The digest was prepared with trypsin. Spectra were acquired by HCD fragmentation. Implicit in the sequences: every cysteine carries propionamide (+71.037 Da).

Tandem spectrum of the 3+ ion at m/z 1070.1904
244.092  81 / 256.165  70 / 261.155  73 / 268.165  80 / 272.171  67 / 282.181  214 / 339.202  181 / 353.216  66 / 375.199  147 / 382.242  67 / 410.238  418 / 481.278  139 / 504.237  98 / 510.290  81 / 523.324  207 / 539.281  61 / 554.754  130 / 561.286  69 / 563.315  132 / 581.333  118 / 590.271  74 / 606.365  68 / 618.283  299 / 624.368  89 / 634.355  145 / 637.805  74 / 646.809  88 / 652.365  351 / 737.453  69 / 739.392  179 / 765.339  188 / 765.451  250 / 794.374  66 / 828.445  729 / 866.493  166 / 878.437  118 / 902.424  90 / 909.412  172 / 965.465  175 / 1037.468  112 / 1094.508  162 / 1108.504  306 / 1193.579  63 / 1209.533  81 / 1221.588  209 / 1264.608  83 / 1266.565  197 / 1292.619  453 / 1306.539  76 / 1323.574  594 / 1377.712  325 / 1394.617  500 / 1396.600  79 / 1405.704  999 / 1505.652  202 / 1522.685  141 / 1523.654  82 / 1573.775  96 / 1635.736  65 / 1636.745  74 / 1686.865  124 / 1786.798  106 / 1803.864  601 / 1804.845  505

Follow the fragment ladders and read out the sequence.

Precursor record: m/z 1070.1904 | charge 3+ | neutral mass 3207.549 Da.

In the y series, reading runs from the C-terminus and begins at water plus a proton (19.018):
y2 261.155: +242.137 = a mass that would fit E + L/I, or K + N
y3 375.199: +114.044 = N
y4 504.237: +129.038 = E
y5 618.283: +114.046 = N
y6 765.339: +147.056 = F
y7 878.437: +113.098 = L/I
y8 965.465: +87.028 = S
y9 1094.508: +129.043 = E
y10 1209.533: +115.025 = D
y11 1266.565: +57.032 = G
y12 1323.574: +57.009 = G
y13 1394.617: +71.043 = A
y14 1522.685: +128.068 = Q
y 1803.864: +281.179 = a gap, not read here
The whole peptide (MH+) lies 1404.69 above the last y ion, matching a gap, not read here

Take a proton (1.007) as the start and read the b series from the N-terminus:
b 794.374: +793.367 = a gap, not read here
b 909.412: +115.038 = D
b 1037.468: +128.056 = Q
b 1108.504: +71.036 = A
b 1221.588: +113.084 = L/I
b 1292.619: +71.031 = A
b 1405.704: +113.085 = L/I
b 1573.775: +168.071 = a mass that would fit A + P
b 1686.865: +113.090 = L/I

Result: [793.367 Da]DQALAL[168.071 Da]LQAGGDESLFNEN[242.137 Da], incomplete where a mass is shown. Leu and Ile weigh the same, so both are written L.

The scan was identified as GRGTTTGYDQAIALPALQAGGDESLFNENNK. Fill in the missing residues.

793.367 Da is GRGTTTGY, whose residues add up to 793.372.
168.071 Da is PA, whose residues add up to 168.090.
242.137 Da is NK, whose residues add up to 242.138.
Total: 3207.543 Da calculated, 3207.549 Da from the precursor.

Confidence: confident, 99%
Matched peaks: 244.092 [internal-DQ]; 256.165 [internal-AIA]; 261.155 [y2]; 282.181 [internal-ALP]; 353.216 [internal-ALPA]; 375.199 [y3]; 410.238 [internal-PALQ]; 481.278 [internal-PALQA]; 504.237 [y4]; 554.754 [b11 2+]; 618.283 [y5]; 637.805 [b13-H2O 2+]; 646.809 [b13 2+]; 765.339 [y6]; 794.374 [b8]; 878.437 [y7]; 902.424 [y17 2+]; 909.412 [b9]; 965.465 [y8]; 1037.468 [b10]; 1094.508 [y9]; 1108.504 [b11]; 1209.533 [y10]; 1221.588 [b12]; 1266.565 [y11]; 1292.619 [b13]; 1306.539 [y12-NH3]; 1323.574 [y12]; 1377.712 [a14]; 1394.617 [y13]; 1405.704 [b14]; 1505.652 [y14-NH3]; 1522.685 [y14]; 1573.775 [b16]; 1635.736 [y15]; 1636.745 [y15 isotope]; 1686.865 [b17]; 1786.798 [y17-NH3]; 1803.864 [y17]